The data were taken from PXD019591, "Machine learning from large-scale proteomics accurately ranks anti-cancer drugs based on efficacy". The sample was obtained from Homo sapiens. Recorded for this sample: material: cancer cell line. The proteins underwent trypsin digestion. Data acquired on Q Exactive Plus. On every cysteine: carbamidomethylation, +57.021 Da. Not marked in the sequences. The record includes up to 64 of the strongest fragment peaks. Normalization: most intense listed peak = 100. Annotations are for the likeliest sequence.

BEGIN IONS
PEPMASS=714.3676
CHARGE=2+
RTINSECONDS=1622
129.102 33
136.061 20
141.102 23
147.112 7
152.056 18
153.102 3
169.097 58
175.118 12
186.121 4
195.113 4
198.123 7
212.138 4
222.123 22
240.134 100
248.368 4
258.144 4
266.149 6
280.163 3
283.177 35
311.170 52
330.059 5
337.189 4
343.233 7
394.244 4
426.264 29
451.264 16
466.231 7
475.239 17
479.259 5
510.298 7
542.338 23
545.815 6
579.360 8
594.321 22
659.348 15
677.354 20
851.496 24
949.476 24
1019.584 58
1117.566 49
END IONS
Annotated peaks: b3 240.134, b2 169.097, y10-H3PO4 1019.584, b4 311.170, y10 1117.566, a4 283.177, y1-H2O 129.102, y8-H3PO4 851.496, y8 949.476, a2 141.102, internal PAPAEK 594.321, b3-H2O 222.123, y8(2+) 475.239, a6 451.264, y10-H3PO4(2+) 510.298, y1 147.112, y8-H2O(2+) 466.231, y3 343.233, internal PAP 266.149, y11-H3PO4(2+) 545.815, b6 479.259, internal PAAP 337.189, a3 212.138, internal EK 258.144
Likeliest peptide: APAAPAPAEKT(+79.97)PVK
Reliability: 99%
Not ruled out: none
Molecular formula: C61H103N16O21P
Mass error: -1.0 ppm
From protein: Histone H1.4 (H1-4, P10412)
Residues: 8-21
Species: Homo sapiens
Neutral mass: 1426.721 Da
Peptide ends: one end was not made by the enzyme
Residues whose order the peaks leave open: A1-P2, P5-A6, P7-T11, P12-V13